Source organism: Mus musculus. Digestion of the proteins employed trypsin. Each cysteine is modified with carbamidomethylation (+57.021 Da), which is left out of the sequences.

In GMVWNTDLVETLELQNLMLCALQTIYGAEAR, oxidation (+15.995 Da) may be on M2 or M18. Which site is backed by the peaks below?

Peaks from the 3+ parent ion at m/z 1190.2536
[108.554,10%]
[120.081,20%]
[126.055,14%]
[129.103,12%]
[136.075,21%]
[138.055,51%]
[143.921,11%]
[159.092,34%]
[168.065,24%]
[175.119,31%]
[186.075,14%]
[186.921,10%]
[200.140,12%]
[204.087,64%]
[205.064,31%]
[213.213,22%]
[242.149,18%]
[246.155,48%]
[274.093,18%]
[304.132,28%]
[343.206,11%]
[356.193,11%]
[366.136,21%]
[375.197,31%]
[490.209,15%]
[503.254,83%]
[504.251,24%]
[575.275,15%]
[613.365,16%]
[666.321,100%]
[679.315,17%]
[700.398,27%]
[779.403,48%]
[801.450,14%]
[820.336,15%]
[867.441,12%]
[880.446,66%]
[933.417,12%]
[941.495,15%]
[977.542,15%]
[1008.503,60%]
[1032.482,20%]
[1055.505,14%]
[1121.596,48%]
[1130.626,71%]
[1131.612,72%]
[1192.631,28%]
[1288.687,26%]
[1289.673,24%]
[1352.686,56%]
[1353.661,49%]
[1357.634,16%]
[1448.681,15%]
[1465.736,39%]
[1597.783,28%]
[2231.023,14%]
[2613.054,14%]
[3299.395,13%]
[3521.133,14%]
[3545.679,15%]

Localized to M2: GM(+15.99)VWNTDLVETLELQNLMLCALQTIYGAEAR. Ion(s) b_2 at 205.064, b_3 at 304.132 and b_9 at 1032.482: match for M2, no match for M18.

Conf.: 99%
Fragment annotation: 136.075 imm Y, 159.092 imm W, 175.119 y_1, 205.064 b_2, 242.149 int(LQ), 246.155 y_2, 304.132 b_3, 356.193 int(LQN), 375.197 y_3, 490.209 b_4, 503.254 y_5, 666.321 y_6, 779.403 y_7, 820.336 b_7, 880.446 y_8, 933.417 b_8, 1008.503 y_9, 1032.482 b_9, 1121.596 y_10, 1192.631 y_11, 1352.686 y_12, 1357.634 b_12-H2O, 1465.736 y_13